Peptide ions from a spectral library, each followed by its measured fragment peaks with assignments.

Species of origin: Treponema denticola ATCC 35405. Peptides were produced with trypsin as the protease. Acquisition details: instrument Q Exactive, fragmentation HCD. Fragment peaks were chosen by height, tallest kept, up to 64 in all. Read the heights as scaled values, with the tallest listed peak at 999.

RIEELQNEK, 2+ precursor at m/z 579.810
129.07 (64)
129.10 (622) (y1-H2O)
130.09 (476) (y1-NH3)
136.08 (82)
143.08 (56)
147.11 (594) (y1)
157.11 (72)
161.09 (35)
175.12 (31)
181.06 (61)
183.15 (34)
193.10 (32)
216.10 (68) (internal-NE-CO)
221.09 (29)
225.17 (101)
226.08 (145) (internal-NE-H2O)
240.13 (148)
242.20 (30) (a2)
243.11 (32) (internal-QN)
244.09 (72) (internal-NE)
258.15 (504) (y2-H2O)
270.19 (61) (b2)
276.16 (208) (y2)
310.14 (34)
337.15 (72)
354.18 (31)
355.16 (73)
371.24 (67) (a3)
373.17 (144) (y3-NH3)
382.21 (78) (b3-NH3)
390.20 (188) (y3)
399.24 (243) (b3)
500.29 (150)
501.23 (62) (y4-NH3)
511.25 (165) (b4-NH3)
518.25 (28) (y4)
528.28 (999) (b4)
528.36 (32)
562.78 (59)
571.29 (177) (parent-NH3²⁺)
576.31 (29)
577.31 (92)
613.37 (252) (a5)
623.35 (64) (b5-H2O)
624.34 (95) (b5-NH3)
631.34 (35) (y5)
641.36 (791) (b5)
658.39 (223)
724.40 (36)
740.38 (33)
741.43 (351) (a6)
752.39 (142) (b6-NH3)
769.42 (800) (b6)
786.45 (81)
838.44 (101)
855.47 (259) (a7)
866.44 (170) (b7-NH3)
883.46 (508) (b7)
967.48 (146)
969.47 (112)
984.51 (417) (a8)
995.48 (87) (b8-NH3)
1012.51 (207) (b8)
1030.51 (82)
Chance of being right: 99%